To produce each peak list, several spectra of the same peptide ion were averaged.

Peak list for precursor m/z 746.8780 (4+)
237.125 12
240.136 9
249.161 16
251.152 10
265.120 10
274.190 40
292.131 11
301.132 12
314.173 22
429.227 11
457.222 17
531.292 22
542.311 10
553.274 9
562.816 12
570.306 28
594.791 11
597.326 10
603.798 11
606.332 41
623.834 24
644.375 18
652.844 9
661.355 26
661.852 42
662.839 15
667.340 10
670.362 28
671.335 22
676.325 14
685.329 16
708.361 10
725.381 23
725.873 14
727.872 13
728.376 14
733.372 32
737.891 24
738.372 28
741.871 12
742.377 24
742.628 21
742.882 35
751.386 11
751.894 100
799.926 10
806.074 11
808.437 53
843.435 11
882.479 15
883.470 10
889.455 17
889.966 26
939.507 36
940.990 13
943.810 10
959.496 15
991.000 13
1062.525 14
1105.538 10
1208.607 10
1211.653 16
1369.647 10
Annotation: 274.190: y2 +VR | 531.292: y4 +QE | 644.375: y5 +I | 882.479: y7 +HT | 939.507: y8 +G | 562.816: y10++ +GK | 1211.653: y11 +S | 606.332: y11++ | 670.362: y12++ +Q | 751.894: y13++ +Y | 808.437: y14++ +L | 889.966: y15++ +Y | 1062.525: y18++ +DET | 751.386: y19+++ +K | 843.435: y21+++ +LY | 457.222: b4 | 570.306: b5 +L | 733.372: b6 +Y | 1105.538: b9 +KDE | 553.274: b9++ | 603.798: b10++ +T | 1369.647: b11 +Y | 685.329: b11++ | 741.871: b12++ +L | 597.326: y11-H2O++ | 661.355: y12-H2O++ | 661.852: y12-NH3++ | 742.882: y13-H2O++ | 799.926: y14-NH3++ | 594.791: b10-H2O++ | 676.325: b11-H2O++ | 429.227: a4 | 542.311: a5 | 742.377: prec-H2O++++ | 742.628: prec-NH3++++ | 237.125: internal-TY-CO | 251.152: internal-HL | 265.120: internal-TY | 292.131: internal-YQ | 301.132: internal-YH | 883.470: y7 iso1
Candidates, best first:
1. GVYHLYKDETYLYQSGKGHTIQEVR (confidence 99%)
Theoretical neutral mass: 2983.4828 Da; Explained intensity: 72%; Species: Escherichia coli; Residues whose order the peaks leave open: G1-H4, D8-E9, G16-K17, H19-T20, Q22-E23, V24-R25

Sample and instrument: Species sampled: Escherichia coli. The experiment used HCD for fragmentation.